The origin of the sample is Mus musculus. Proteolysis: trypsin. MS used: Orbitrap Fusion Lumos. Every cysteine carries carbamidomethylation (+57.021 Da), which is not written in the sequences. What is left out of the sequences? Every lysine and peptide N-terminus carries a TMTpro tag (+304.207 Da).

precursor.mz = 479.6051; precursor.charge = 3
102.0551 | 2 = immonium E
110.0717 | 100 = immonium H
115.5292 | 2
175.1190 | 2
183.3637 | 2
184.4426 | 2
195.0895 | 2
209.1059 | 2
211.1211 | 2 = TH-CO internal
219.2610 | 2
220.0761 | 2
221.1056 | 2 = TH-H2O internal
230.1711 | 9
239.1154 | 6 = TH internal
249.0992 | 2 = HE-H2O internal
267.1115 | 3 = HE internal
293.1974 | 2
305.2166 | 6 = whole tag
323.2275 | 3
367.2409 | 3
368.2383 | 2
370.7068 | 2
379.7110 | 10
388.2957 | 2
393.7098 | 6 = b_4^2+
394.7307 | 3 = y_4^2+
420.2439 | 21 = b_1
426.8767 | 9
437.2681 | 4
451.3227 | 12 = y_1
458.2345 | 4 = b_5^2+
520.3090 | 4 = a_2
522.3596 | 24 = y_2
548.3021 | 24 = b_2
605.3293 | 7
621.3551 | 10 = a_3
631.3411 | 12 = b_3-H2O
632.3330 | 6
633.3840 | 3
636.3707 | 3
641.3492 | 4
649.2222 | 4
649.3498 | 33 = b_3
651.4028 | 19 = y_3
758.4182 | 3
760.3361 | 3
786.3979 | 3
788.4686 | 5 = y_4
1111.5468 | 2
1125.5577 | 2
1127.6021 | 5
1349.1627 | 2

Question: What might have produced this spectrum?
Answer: DQTHEAK (0.99)

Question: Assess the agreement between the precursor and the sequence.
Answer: m/z calculated: 479.6045. Resulting error: +1.3 ppm.